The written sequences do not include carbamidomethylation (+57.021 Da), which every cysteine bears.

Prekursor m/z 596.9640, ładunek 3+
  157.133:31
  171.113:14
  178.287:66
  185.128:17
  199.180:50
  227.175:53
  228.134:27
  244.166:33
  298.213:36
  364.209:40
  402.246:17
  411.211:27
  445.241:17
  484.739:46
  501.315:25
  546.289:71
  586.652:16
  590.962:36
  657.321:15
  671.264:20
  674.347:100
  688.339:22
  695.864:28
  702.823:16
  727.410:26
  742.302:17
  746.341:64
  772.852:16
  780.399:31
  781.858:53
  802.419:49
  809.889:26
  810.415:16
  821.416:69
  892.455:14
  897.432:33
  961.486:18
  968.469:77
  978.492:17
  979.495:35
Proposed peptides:
#1 IIAPEGSDNAFQTSNPK - near certain, 99%
Calculated mass: 1787.8690 Da; Precursor mass error: +0.7 ppm; Bonds covered: 8 of 16; From protein: Glutamate synthase [NADPH] small chain (gltD, P09832); Residues: 422-438; Observed mass: 1787.870 Da; Order not fixed by the main ion series: P4-N9, S14-N15, P16-K17
Assigned peaks: 157.13 is int IA-28; 185.13 is int IA; 199.18 is a2; 227.18 is b2; 244.17 is y2; 298.21 is b3; 411.21 is y7^2; 445.24 is y4; 546.29 is y5; 590.96 is precursor-18^3; 657.32 is y6-17; 674.35 is y6; 746.34 is y14^2; 772.85 is y15-18^2; 781.86 is y15^2; 821.42 is y7; 892.46 is y8; 897.43 is b9; 968.47 is b10

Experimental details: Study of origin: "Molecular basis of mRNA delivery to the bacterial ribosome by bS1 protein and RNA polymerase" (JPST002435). Origin (species): Escherichia coli. Recorded for this sample: fraction: peptide SEC fraction 11. Enzyme used for proteolysis: trypsin. Recorded on Orbitrap Fusion Lumos.